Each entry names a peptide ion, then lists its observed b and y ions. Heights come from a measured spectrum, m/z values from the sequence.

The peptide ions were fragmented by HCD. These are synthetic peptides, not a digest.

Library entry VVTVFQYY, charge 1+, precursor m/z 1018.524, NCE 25
182.081;2432 "y1"
199.144;1581 "b2"
300.192;6772 "b3"
345.145;4072 "y2"
399.260;7969 "b4"
473.203;5039 "y3"
546.329;6548 "b5"
620.271;7031 "y4"
674.387;10000 "b6"
719.340;1368 "y5"
820.388;2427 "y6"
837.451;9048 "b7"
919.456;130 "y7"

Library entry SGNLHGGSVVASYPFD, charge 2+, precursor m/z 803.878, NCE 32
134.045;444 "y1"
281.113;2773 "y2"
378.166;10000 "y3"
509.247;1477 "b5"
541.229;866 "y4"
566.268;902 "b6"
710.322;1099 "b8"
809.390;2106 "b9"
908.458;2418 "b10"
979.496;1427 "b11"
1066.528;1346 "b12"
1229.591;1598 "b13"

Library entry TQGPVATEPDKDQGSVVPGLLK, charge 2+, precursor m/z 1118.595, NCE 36
147.113;1080 "y1"
230.114;1509 "b2"
260.197;2072 "y2"
287.135;1026 "b3"
373.281;560 "y3"
384.188;501 "b4"
430.302;754 "y4"
483.256;412 "b5"
527.355;10000 "y5"
554.293;282 "b6"
620.296;292 "b12 2+"
626.424;1229 "y6"
655.341;236 "b7"
726.906;214 "y14 2+"
784.384;405 "b8"
869.545;246 "y9"
996.463;150 "b10"
997.604;207 "y10"
1112.631;204 "y11"
1124.558;119 "b11"
1239.585;217 "b12"
1240.726;194 "y12"
1424.665;128 "b14"
1452.806;723 "y14"
1581.848;121 "y15"
1682.896;247 "y16"
1709.834;182 "b17"
1753.933;205 "y17"

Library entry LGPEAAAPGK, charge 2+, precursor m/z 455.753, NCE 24
147.113;341 "y1"
171.113;537 "b2"
204.134;103 "y2"
268.166;108 "b3"
301.187;869 "y3"
370.701;10000 "y8 2+"
372.224;334 "y4"
397.208;130 "b4"
399.211;1700 "y9 2+"
443.261;647 "y5"
468.245;197 "b5"
514.298;763 "y6"
539.282;152 "b6"
610.320;298 "b7"
643.341;294 "y7"
740.394;615 "y8"
797.415;1005 "y9"

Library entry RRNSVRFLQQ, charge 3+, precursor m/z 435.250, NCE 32
147.076;9414 "y1"
157.108;1454 "b2 2+"
214.130;971 "b3 2+"
257.646;941 "b4 2+"
275.135;559 "y2"
385.231;1124 "b6 2+"
458.765;1324 "b7 2+"
515.307;10000 "b8 2+"
574.320;528 "y9 2+"
579.336;8492 "b9 2+"
613.353;786 "b5"
877.489;2477 "y7"
991.532;1110 "y8"

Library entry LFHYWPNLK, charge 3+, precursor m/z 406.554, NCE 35
147.113;10000 "y1"
260.197;3381 "y2"
261.160;2942 "b2"
374.240;1482 "y3"
398.219;3735 "b3"
471.293;8340 "y4"
479.251;1622 "y7 2+"
657.372;1519 "y5"
820.435;1633 "y6"

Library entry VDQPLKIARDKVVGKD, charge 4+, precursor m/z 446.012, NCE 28
134.045;596 "y1"
215.103;704 "b2"
259.153;77 "y5 2+"
262.140;462 "y2"
319.161;499 "y3"
323.200;42 "y6 2+"
343.161;265 "b3"
367.552;61 "y10 3+"
380.714;53 "y7 2+"
397.742;62 "b7 2+"
410.251;74 "y11 3+"
418.230;474 "y4"
440.214;108 "b4"
447.945;112 "y12 3+"
480.296;3872 "y13 3+"
494.283;313 "y9 2+"
511.311;514 "b9 2+"
522.982;1036 "y14 3+"
550.825;771 "y10 2+"
561.325;10000 "y15 3+"
614.872;787 "y11 2+"
632.872;316 "b11 2+"
645.393;127 "y6"
671.414;357 "y12 2+"
682.406;143 "b12 2+"
719.941;5308 "y13 2+"